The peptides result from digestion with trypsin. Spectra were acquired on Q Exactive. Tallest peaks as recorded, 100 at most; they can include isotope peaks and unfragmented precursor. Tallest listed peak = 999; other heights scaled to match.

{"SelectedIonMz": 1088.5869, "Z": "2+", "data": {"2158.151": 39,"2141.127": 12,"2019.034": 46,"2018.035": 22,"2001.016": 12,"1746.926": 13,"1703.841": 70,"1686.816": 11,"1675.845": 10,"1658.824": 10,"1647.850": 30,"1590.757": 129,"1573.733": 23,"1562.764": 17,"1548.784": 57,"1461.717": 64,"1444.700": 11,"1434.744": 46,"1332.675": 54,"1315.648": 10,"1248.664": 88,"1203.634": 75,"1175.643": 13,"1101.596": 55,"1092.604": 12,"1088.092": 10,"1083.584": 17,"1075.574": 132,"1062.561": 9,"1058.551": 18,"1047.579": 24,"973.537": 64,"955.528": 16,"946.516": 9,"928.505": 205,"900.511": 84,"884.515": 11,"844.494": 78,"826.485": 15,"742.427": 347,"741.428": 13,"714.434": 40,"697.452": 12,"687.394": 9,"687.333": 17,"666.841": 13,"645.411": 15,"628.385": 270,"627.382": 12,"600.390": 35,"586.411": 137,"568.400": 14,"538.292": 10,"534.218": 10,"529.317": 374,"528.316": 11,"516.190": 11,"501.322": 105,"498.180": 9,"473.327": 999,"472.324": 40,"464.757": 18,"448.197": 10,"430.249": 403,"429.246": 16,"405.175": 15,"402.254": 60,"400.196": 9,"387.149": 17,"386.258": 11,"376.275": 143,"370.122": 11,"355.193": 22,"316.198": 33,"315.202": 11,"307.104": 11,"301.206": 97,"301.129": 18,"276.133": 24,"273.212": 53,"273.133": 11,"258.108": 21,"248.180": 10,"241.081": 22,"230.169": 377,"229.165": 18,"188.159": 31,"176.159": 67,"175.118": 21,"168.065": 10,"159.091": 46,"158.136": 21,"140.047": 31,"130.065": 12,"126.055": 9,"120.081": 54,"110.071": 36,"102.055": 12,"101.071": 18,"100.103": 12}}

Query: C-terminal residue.
The residue is lysine (K).

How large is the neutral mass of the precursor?
Applying (m/z − 1.00728) × 2 yields 2175.159 Da.

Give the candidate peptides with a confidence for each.
[TMT6plex]-AEVVNWFQEEELPK[TMT6plex]
Confidence in the match: firm
Other contenders: nothing close

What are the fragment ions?
101.071 → imm Q
102.055 → imm E
120.081 → imm F
159.091 → imm W
230.169 → intact tag
258.108 → QE internal
273.133 → NW-CO internal
273.212 → a1
276.133 → FQ internal
301.129 → NW internal
301.206 → b1
376.275 → y1
387.149 → QEE internal
400.196 → VNW internal
402.254 → a2
405.175 → FQE internal
430.249 → b2
448.197 → NWF internal
473.327 → y2
501.322 → a3
516.190 → QEEE internal
529.317 → b3
534.218 → FQEE internal
568.400 → y3-H2O
586.411 → y3
600.390 → a4
628.385 → b4
714.434 → a5
742.427 → b5
826.485 → y5-H2O
844.494 → y5
900.511 → a6
928.505 → b6
955.528 → y6-H2O
973.537 → y6
1047.579 → a7
1058.551 → b7-NH3
1075.574 → b7
1083.584 → y7-H2O
1101.596 → y7
1175.643 → a8
1203.634 → b8
1248.664 → y8
1315.648 → b9-NH3
1332.675 → b9
1434.744 → y9
1444.700 → b10-NH3
1461.717 → b10
1548.784 → y10
1562.764 → a11
1573.733 → b11-NH3
1590.757 → b11
1647.850 → y11
1675.845 → a12
1686.816 → b12-NH3
1703.841 → b12
1746.926 → y12

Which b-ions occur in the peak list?
b1, b2, b3, b4, b5, b6, b7, b8, b9, b10, b11 and b12.

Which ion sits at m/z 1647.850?
The peak at m/z 1647.850 is the ion y11, which here means the last 11 residues (VNWFQEEELPK), charge 1+.